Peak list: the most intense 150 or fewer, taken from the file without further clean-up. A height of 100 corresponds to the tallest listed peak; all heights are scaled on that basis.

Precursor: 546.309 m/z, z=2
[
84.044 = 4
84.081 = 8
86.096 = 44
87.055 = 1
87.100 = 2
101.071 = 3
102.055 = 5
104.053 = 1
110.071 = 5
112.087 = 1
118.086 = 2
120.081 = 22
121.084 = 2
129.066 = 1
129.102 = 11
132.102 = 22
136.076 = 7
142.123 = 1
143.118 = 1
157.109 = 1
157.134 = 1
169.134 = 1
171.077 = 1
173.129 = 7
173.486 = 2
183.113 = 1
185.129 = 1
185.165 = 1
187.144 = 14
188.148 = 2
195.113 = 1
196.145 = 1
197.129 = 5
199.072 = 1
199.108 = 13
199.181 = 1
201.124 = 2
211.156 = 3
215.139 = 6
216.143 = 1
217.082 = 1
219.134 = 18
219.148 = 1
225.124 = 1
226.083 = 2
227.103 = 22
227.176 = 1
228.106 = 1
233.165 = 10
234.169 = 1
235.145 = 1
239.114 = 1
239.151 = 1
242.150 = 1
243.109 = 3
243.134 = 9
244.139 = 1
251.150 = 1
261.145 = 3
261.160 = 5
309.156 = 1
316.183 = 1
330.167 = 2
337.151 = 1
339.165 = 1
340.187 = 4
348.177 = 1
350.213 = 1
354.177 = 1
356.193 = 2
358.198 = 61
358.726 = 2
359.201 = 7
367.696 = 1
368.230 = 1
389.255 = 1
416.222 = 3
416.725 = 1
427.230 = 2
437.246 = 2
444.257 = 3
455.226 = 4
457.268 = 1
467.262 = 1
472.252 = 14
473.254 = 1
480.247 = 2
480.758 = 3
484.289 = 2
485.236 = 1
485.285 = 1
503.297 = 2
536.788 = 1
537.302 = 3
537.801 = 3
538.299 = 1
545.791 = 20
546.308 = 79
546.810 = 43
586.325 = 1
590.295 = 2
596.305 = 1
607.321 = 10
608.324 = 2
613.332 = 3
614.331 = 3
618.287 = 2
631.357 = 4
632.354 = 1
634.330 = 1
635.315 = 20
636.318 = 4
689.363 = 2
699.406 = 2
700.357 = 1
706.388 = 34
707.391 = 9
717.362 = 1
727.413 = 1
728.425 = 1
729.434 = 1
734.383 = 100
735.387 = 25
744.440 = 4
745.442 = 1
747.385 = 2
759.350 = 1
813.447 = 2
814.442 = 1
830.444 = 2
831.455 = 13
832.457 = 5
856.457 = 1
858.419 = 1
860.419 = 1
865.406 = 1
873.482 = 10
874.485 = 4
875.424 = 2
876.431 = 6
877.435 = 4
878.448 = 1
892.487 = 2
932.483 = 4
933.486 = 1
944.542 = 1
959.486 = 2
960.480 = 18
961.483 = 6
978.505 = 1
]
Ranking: {"LFNKQLESI": "55%", "FLKNQLESL": "35%"}
Precursor neutral mass: 1090.603 Da
Marked peaks under the best match:
84.044 → immonium E-H2O
84.081 → immonium K-NH3
86.096 → immonium L/I
87.055 → immonium N
87.100 → immonium L/I 13C
101.071 → immonium Q
102.055 → immonium E
120.081 → immonium F
121.084 → immonium F 13C
132.102 → y1
201.124 → y2-H2O
219.134 → y2
233.165 → a2
234.169 → a2 13C
261.160 → b2
316.183 → b5++
330.167 → y3-H2O
348.177 → y3
437.246 → b7++
472.252 → b8-NH3++
480.758 → b8++
484.289 → internal-NKQL
485.285 → b4-H2O
503.297 → b4
537.302 → prec-H2O++
537.801 → prec-NH3++
538.299 → prec-NH3++ 13C
546.308 → prec++
546.810 → prec++ 13C
631.357 → b5
632.354 → b5 13C
699.406 → y6-H2O
727.413 → b6-NH3
744.440 → b6
745.442 → b6 13C
813.447 → y7-H2O
831.455 → y7
832.457 → y7 13C
856.457 → b7-NH3
873.482 → b7
874.485 → b7 13C

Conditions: The sample is from Homo sapiens. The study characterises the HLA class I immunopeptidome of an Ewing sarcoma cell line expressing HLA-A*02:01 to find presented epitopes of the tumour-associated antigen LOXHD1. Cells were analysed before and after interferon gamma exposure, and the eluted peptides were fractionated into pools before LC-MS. Experimental condition: run type: fraction series; strain: SK-N-MC expressing HLA-A*02:01; material: cells; health: Ewing sarcoma; treatment: interferon gamma; dose: 100 IU/mL; time: 24 h; extract: HLA class I peptides (bb7.2 immunoprecipitation); fraction: 1. The peptides under study were measured in the absence of a protease digestion step. Fragment spectra were generated by HCD and measured on Orbitrap Fusion.